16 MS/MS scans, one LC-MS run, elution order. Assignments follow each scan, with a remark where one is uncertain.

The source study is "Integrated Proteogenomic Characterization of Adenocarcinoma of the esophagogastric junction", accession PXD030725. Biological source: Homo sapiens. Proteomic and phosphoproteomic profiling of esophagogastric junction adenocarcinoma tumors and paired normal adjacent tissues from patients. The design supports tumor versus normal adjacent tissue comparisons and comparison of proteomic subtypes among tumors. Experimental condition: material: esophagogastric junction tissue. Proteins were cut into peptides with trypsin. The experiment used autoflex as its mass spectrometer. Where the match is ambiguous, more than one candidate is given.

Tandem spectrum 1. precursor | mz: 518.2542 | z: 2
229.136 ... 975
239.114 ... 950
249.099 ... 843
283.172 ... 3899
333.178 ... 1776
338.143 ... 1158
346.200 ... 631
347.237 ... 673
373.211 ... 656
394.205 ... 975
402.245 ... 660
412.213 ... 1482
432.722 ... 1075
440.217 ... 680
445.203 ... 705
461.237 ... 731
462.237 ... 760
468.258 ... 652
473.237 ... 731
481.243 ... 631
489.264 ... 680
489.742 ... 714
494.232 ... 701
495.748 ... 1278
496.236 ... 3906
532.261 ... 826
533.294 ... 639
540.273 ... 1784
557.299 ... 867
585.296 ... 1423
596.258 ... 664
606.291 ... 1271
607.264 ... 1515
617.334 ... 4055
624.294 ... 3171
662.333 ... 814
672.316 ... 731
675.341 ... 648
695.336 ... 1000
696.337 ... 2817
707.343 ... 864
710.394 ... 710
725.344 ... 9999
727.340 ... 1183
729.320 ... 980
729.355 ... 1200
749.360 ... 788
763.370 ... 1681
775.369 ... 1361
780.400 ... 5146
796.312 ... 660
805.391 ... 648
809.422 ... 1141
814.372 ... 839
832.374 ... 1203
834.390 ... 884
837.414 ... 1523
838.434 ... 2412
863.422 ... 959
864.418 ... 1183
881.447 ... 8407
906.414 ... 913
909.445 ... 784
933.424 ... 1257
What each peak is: 333.178 y3, 394.205 b5-H2O, 412.213 b5, 461.237 y8^2, 481.243 y9-NH3^2, 489.742 y9^2, 496.236 y4, 540.273 b6, 606.291 y5-H2O, 607.264 y5-NH3, 624.294 y5, 707.343 y6-H2O, 725.344 y6, 814.372 b8-H2O, 832.374 b8, 838.434 y7
Best match: GGT(-h2o)LTQYEGK (highly likely, 90%)
Formula: C45H70N12O16
Calculated mass: 1034.5033 Da
From protein: UTP--glucose-1-phosphate uridylyltransferase (UGP2, Q16851)

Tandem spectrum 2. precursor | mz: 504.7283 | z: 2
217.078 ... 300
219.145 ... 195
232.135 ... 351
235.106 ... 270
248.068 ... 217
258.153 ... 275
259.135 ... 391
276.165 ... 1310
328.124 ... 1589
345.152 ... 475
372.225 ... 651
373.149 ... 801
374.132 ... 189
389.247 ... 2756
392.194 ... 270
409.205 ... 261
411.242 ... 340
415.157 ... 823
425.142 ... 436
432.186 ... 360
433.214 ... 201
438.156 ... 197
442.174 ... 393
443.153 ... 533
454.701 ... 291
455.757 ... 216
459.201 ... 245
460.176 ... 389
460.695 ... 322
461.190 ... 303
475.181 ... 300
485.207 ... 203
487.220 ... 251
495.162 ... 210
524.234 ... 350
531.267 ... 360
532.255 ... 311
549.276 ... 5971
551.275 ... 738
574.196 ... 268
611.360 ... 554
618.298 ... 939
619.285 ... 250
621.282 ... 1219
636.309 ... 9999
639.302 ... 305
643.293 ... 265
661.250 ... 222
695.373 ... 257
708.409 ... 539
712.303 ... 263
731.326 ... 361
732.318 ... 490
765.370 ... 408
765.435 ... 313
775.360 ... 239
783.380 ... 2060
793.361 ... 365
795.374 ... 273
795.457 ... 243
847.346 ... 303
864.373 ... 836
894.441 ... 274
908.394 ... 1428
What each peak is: 235.106 internal FS, 248.068 internal SC(cam), 258.153 y2-H2O, 259.135 y2-NH3, 276.165 y2, 345.152 a3, 372.225 y3-NH3, 373.149 b3, 389.247 y3, 392.194 y6^2, 432.186 a4, 442.174 b4-H2O, 443.153 b4-NH3, 460.176 b4, 531.267 y4-H2O, 532.255 y4-NH3, 549.276 y4, 618.298 y5-H2O, 619.285 y5-NH3, 636.309 y5, 765.370 y6-H2O, 783.380 y6
Best match: (pyro)-ENFSC(cam)LTR (more likely than not, 75%); alternatively something unlisted (less likely, 25%)

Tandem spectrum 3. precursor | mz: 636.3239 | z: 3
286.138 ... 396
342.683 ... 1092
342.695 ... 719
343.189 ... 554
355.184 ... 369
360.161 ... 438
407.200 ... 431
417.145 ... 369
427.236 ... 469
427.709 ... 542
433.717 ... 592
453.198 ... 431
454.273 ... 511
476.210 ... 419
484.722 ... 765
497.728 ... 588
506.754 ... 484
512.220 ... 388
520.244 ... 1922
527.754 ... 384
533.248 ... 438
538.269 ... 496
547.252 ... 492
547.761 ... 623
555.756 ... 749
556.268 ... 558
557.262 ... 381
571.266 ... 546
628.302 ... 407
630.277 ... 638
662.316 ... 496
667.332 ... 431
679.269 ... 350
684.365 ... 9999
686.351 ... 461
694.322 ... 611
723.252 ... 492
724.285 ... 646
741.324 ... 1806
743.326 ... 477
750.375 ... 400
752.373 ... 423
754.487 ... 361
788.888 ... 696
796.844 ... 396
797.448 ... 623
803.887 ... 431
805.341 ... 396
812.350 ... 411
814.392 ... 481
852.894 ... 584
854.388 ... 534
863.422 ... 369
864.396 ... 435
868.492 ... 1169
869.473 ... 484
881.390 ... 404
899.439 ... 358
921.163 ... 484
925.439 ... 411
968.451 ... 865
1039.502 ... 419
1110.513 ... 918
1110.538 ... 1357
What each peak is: 342.683 y7^2, 427.709 b7^2, 453.198 internal PEPE, 476.210 b8-NH3^2, 484.722 b8^2, 520.244 b9^2, 547.252 b10-NH3^2, 555.756 b10^2, 667.332 y7-NH3, 684.365 y7, 724.285 b6-NH3, 741.324 b6, 797.448 y8, 868.492 y9, 968.451 b8, 1039.502 b9, 1110.513 b10
Best match: C(cam)KPEPELNAAIPSANPAK (highly likely, 85%); alternatively something unlisted (less likely, 15%)
Formula: C82H135N23O27S
Calculated mass: 1905.9618 Da
From protein: Programmed cell death 6-interacting protein (PDCD6IP, Q8WUM4)

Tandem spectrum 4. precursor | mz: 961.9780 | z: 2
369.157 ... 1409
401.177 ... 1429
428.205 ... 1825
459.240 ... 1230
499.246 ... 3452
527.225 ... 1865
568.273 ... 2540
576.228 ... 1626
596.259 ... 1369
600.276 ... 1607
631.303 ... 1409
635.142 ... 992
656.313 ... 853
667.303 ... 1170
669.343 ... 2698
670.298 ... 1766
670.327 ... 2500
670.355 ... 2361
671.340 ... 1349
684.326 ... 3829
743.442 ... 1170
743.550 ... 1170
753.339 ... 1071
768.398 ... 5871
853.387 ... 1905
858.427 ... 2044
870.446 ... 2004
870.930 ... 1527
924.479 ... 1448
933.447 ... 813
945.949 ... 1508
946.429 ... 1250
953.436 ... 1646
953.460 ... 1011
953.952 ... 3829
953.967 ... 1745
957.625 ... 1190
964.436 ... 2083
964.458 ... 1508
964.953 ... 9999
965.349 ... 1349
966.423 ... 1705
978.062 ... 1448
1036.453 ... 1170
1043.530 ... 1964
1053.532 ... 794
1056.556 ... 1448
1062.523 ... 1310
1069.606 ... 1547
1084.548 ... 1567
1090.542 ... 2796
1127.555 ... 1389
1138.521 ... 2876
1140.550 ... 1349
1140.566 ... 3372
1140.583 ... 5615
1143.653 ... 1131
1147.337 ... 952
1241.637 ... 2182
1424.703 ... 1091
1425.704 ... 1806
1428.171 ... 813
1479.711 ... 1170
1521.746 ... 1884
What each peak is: 499.246 b5, 596.259 b6-NH3, 667.303 b7-NH3, 669.343 y5, 684.326 b7, 768.398 y6, 870.446 b9, 924.479 y8, 953.460 parent-NH3^2, 953.967 parent-NH3^2 isotope, 1053.532 y9, 1138.521 b12-NH3, 1140.566 y10, 1424.703 y13, 1425.704 y13 isotope
Best match: ALENANAVSEGVVHEDLR (highly likely, 85%); alternatively something unlisted (less likely, 15%)
Formula: C80H131N25O30
Calculated mass: 1921.9494 Da
From protein: Nucleolar protein 56 (NOP56, O00567)

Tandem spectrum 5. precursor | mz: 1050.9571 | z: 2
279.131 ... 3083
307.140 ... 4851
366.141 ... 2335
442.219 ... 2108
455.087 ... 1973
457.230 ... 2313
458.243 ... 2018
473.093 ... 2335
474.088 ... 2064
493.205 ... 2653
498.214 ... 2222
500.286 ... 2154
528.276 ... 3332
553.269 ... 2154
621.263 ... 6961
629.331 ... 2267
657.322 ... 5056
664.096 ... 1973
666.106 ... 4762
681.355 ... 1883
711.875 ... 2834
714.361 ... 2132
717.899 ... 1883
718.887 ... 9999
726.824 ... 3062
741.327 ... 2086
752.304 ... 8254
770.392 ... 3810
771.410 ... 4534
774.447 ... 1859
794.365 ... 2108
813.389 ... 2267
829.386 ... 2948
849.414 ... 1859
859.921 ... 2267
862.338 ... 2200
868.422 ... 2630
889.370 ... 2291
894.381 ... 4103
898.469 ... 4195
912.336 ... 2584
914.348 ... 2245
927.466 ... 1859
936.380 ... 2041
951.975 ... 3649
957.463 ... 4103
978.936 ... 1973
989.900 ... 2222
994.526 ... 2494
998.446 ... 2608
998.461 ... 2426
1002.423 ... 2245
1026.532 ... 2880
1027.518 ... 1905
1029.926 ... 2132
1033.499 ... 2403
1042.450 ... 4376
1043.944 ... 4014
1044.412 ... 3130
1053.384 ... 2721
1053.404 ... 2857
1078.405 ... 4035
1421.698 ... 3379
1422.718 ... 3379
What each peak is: none
Best match: unknown

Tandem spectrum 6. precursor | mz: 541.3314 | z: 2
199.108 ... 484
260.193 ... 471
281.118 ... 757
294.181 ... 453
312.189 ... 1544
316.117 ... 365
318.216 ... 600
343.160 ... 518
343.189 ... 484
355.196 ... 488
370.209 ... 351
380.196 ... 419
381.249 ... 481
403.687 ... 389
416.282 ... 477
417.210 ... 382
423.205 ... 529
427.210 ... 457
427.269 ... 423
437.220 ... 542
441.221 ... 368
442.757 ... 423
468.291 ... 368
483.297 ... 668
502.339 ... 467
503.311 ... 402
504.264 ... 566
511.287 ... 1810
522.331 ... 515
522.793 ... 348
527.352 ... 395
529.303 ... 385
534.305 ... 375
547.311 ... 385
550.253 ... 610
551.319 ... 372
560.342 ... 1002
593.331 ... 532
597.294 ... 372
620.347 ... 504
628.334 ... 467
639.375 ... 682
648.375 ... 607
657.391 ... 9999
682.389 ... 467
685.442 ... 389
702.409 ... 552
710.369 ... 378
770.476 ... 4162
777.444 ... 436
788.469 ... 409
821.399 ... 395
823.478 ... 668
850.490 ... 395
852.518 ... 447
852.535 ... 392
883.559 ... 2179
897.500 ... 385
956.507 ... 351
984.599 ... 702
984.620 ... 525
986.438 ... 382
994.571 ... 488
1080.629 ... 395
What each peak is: 199.108 b2, 260.193 y2, 294.181 b3-H2O, 312.189 b3, 355.196 internal LPGS, 381.249 internal ILPG, 416.282 y4, 503.311 y5, 511.287 internal PGSVGI, 522.331 b5, 560.342 y6, 639.375 y7-H2O, 648.375 b7-H2O, 657.391 y7, 770.476 y8, 883.559 y9, 984.599 y10
Best match: PTILPGSVGIK (almost certain, 99%)
Formula: C50H88N12O14
Calculated mass: 1080.6543 Da
From protein: Src kinase-associated phosphoprotein 1 (SKAP1, Q86WV1)

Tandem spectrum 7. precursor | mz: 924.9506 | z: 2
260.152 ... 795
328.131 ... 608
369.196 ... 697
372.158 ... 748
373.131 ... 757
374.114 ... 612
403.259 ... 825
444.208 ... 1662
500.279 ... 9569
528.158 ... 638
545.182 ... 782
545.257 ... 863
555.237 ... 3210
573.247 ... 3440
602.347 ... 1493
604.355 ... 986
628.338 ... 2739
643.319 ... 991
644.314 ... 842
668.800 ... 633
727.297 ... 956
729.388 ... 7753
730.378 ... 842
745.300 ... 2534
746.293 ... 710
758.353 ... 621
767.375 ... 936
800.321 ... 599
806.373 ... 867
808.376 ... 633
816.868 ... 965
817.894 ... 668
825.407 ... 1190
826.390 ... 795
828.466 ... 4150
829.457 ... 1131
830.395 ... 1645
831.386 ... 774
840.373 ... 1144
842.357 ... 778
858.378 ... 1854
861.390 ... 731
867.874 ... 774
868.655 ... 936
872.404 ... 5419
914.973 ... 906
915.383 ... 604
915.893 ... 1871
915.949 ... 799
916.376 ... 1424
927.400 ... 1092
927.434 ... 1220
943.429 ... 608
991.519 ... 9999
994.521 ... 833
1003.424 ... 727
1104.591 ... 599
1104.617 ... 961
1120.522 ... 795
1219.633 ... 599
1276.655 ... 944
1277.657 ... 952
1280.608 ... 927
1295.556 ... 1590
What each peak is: 444.208 b4, 500.279 y4, 545.257 a5, 555.237 b5-H2O, 573.247 b5, 628.338 y5, 727.297 b7-H2O, 729.388 y6, 745.300 b7, 767.375 y13^2, 828.466 y7, 840.373 b8-H2O, 858.378 b8, 915.949 parent-H2O^2, 991.519 y8, 1003.424 b9-H2O, 1104.617 y9, 1120.522 b10, 1219.633 y10, 1276.655 y11, 1277.657 y11 isotope
Best match: SIDQEGDIYVTQPLDR (almost certain, 99%)
Formula: C79H125N21O30
Calculated mass: 1847.8901 Da
From protein: Cadherin-17 (CDH17, Q12864)

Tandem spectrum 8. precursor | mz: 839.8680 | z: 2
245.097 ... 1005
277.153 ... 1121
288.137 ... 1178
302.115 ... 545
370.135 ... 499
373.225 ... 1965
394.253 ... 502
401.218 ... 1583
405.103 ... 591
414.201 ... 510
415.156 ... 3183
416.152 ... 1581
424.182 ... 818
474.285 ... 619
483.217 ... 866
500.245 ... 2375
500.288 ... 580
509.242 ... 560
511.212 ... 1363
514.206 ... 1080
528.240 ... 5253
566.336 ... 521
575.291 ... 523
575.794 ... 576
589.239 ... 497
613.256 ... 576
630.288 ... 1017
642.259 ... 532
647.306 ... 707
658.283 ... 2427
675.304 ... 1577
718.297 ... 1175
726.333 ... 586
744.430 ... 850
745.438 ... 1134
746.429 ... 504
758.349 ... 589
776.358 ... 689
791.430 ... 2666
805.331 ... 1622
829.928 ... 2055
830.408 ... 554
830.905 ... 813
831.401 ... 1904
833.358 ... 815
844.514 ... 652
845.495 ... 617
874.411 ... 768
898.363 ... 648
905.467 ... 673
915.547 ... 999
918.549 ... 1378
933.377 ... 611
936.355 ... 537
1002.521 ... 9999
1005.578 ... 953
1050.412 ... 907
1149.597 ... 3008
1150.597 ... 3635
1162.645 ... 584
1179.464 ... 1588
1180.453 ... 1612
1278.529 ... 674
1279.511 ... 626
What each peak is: 288.137 b3, 373.225 a4, 401.218 b4, 500.288 b5, 514.206 y4, 718.297 y6, 805.331 y7, 874.411 b8, 936.355 y8, 1050.412 y9, 1179.464 y10, 1278.529 y11
Best match: VMGIVENMSGFTC(cam)PH (highly likely, 90%)
Formula: C71H111N19O22S3
Calculated mass: 1677.7313 Da
From protein: Cytosolic Fe-S cluster assembly factor NUBP2 (NUBP2, Q9Y5Y2)

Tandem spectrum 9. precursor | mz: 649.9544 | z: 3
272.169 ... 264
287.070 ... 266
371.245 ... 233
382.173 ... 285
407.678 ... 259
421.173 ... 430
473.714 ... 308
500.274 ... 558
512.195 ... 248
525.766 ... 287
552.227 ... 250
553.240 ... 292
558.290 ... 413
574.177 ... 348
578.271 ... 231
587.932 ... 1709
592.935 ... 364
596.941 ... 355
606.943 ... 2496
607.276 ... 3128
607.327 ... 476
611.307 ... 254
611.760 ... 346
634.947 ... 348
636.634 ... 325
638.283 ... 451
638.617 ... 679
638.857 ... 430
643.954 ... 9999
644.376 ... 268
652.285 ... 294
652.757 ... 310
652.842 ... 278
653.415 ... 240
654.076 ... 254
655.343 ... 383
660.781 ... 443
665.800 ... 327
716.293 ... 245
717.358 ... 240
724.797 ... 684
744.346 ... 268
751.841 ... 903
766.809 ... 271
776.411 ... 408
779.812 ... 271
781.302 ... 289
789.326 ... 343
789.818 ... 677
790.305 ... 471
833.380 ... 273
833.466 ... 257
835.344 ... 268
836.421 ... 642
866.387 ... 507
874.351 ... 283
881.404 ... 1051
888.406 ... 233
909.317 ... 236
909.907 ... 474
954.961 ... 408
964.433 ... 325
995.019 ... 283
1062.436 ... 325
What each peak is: none
Best match: no peptide assigned

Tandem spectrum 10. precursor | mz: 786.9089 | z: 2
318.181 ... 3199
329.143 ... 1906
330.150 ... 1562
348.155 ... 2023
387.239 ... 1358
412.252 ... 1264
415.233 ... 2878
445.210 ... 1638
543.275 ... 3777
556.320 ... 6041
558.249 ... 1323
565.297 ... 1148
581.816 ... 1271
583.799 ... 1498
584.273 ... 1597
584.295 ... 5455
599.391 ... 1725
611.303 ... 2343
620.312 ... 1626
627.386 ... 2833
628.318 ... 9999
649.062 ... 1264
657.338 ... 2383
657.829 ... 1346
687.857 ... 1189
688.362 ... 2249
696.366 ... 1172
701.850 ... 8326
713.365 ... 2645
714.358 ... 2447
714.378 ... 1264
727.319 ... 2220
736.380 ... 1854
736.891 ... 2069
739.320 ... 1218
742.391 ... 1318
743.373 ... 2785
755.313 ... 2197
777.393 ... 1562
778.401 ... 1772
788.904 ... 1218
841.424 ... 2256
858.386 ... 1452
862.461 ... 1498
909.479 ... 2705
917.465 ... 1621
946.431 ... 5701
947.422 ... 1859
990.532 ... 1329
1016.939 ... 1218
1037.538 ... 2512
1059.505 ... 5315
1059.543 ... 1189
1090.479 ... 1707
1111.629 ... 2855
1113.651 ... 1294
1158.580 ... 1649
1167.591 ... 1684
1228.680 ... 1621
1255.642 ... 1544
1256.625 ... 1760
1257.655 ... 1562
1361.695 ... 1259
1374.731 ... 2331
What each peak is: 318.181 b3, 329.143 y3-H2O, 387.239 a4, 415.233 b4, 543.275 y5, 599.391 a6, 627.386 b6, 628.318 y11^2, 701.850 y12^2, 713.365 internal PVLC(cam)KD, 742.391 b13^2, 778.401 parent-NH3^2, 946.431 y8, 1059.505 y9, 1158.580 y10, 1255.642 y11
Best match: GIFPVLC(cam)KDPVQEA (almost certain, 99%)
Formula: C71H113N17O21S
Calculated mass: 1571.8018 Da
From protein: Pyruvate kinase PKM (PKM, P14618)

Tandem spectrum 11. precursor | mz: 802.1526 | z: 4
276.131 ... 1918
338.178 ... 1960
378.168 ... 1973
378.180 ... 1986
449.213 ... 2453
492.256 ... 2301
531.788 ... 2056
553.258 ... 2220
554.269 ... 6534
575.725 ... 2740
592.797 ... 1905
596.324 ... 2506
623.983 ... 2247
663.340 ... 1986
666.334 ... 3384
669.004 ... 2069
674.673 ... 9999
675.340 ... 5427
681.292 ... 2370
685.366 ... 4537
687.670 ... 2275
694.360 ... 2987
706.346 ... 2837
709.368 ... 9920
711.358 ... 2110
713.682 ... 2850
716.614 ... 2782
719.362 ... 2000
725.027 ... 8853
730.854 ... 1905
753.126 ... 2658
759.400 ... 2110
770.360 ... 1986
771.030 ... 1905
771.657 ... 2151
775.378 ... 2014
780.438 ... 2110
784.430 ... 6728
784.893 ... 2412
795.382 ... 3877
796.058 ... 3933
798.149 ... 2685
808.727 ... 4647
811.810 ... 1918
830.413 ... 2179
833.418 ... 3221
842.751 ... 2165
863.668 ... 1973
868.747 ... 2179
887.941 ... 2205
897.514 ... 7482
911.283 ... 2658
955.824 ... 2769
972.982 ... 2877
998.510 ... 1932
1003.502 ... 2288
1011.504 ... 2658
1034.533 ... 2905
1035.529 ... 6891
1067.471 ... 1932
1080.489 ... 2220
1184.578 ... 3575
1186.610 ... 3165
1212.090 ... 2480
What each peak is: 338.178 internal SHI, 378.180 y3, 449.213 y4, 554.269 b5-H2O, 592.797 b11^2, 674.673 y18^3, 685.366 b6, 709.368 y6, 770.360 y21^3, 784.430 b7, 784.893 y14^2, 795.382 b22^3, 887.941 b16^2, 897.514 b8, 1011.504 y18^2, 1034.533 y9, 1184.578 b11
Best match: SLFSHIVLGDDPEVQHGKPDPDIFLAC(cam)AK (highly likely, 90%)
Formula: C144H221N37O44S
Calculated mass: 3204.5914 Da
From protein: Pseudouridine-5'-phosphatase (PUDP, Q08623)

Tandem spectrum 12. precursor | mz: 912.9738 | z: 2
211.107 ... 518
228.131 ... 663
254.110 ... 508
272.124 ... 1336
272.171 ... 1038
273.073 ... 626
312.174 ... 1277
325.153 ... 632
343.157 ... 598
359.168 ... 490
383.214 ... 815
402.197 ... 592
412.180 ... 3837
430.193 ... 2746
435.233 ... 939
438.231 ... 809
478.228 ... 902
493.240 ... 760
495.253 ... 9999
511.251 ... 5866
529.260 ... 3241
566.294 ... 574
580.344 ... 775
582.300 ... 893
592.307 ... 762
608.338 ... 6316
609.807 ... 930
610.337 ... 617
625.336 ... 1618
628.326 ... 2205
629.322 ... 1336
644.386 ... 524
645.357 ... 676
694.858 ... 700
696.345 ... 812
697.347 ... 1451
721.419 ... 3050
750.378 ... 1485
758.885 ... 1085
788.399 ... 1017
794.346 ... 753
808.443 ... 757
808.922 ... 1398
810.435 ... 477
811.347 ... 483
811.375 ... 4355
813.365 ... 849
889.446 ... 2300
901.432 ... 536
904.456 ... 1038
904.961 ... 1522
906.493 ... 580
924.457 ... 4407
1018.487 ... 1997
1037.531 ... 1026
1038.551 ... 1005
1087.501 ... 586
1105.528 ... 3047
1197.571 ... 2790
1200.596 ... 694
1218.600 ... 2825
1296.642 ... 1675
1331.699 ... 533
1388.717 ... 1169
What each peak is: none
Best match: no reliable match

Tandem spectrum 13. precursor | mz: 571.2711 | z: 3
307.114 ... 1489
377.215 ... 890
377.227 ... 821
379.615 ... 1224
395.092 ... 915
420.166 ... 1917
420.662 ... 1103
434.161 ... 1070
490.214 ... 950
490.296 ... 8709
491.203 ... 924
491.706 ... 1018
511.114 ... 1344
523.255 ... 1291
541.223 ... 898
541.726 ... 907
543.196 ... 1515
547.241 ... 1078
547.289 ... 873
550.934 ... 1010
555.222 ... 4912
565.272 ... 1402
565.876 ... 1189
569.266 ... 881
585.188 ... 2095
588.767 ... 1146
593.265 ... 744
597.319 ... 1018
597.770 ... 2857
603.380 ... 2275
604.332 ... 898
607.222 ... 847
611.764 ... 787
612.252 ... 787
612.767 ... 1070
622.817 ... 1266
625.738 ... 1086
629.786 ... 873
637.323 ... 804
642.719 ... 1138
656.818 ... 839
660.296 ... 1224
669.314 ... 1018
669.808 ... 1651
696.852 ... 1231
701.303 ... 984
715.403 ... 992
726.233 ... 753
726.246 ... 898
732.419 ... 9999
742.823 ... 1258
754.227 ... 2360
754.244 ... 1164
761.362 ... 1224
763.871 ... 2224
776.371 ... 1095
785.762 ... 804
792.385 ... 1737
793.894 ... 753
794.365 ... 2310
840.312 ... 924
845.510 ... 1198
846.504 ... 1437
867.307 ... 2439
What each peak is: 377.215 y3, 490.296 y4, 565.272 parent-H2O^3, 603.380 y5, 715.403 y6-NH3, 726.233 a8, 732.419 y6, 754.227 b8, 763.871 y13^2, 792.385 y14^2, 845.510 y7, 867.307 b9
Best match: GAGTNEDALIEILTTR with a calcium ion in place of two protons (+37.947 Da) (unlocalised) (highly likely, 90%)
From protein: Annexin A3 (ANXA3, P12429)

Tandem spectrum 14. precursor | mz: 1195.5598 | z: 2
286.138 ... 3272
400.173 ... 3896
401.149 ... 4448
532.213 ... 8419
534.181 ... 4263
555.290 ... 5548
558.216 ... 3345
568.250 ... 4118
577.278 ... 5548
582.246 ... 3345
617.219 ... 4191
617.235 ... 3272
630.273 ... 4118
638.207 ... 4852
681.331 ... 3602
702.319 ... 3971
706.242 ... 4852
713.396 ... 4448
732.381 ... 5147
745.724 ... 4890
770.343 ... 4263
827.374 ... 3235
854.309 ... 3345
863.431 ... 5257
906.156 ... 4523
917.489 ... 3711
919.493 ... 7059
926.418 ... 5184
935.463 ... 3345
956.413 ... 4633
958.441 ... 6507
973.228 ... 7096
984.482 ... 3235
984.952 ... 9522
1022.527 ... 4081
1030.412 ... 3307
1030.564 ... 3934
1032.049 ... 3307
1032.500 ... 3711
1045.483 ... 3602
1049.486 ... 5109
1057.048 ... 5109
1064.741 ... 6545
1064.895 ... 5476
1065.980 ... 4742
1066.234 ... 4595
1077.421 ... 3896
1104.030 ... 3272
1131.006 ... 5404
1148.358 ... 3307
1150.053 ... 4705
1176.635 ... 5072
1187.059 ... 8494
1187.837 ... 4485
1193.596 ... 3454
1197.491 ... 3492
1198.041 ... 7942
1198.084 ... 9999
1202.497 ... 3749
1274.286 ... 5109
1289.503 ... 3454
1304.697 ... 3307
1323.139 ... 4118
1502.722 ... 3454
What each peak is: none
Best match: none found

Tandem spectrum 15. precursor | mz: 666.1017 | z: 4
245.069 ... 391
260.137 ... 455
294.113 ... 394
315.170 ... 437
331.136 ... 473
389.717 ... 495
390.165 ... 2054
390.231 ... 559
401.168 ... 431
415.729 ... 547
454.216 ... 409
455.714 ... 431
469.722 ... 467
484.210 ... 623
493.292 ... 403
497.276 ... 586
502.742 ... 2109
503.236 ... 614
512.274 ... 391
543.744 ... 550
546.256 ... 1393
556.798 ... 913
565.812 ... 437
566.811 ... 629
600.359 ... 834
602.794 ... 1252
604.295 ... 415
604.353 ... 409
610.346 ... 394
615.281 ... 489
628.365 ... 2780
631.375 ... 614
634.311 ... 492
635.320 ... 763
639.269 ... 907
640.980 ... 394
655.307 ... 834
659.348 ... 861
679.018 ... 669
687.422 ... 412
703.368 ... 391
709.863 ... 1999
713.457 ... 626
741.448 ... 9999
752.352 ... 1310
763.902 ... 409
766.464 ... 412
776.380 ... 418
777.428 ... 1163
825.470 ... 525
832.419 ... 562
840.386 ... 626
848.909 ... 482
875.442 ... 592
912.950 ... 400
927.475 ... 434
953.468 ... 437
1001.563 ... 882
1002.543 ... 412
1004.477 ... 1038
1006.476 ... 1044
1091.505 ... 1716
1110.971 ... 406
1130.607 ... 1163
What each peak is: 390.165 internal PYE, 454.216 y7^2, 502.742 y8^2, 546.256 y9^2, 556.798 b10-H2O^2, 565.812 b10^2, 602.794 y10^2, 604.295 internal PYEIT, 628.365 b6, 634.311 y5, 639.269 internal PC(cam)LHM, 659.348 y11^2, 709.863 y12^2, 713.457 a7, 741.448 b7, 752.352 internal PC(cam)LHML, 1001.563 b9, 1004.477 y8, 1091.505 y9, 1130.607 b10
Best match: KGELSIIPYEITLLSPC(cam)LHMLPH (almost certain, 99%)
Formula: C122H197N29O33S2
Calculated mass: 2660.4070 Da
From protein: Lysine--tRNA ligase (KARS1, Q15046)

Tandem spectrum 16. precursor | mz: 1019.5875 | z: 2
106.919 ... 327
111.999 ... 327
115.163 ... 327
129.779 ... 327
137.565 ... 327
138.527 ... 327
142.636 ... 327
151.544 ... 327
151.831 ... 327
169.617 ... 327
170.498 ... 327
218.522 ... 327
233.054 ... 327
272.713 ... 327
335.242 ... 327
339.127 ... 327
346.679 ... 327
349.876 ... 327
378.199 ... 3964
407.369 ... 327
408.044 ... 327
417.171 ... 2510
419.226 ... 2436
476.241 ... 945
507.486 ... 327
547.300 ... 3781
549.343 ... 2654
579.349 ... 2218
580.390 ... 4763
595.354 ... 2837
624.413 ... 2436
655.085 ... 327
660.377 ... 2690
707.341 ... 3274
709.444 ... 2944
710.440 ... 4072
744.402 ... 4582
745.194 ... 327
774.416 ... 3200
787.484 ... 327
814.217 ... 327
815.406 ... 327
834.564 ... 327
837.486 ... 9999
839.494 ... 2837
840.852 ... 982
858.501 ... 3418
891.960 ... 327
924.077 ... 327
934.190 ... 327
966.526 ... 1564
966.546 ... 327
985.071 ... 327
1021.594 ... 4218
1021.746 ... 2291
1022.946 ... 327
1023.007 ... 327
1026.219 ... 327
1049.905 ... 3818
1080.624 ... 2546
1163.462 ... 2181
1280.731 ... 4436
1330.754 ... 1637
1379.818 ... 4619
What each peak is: none
Best match: not identified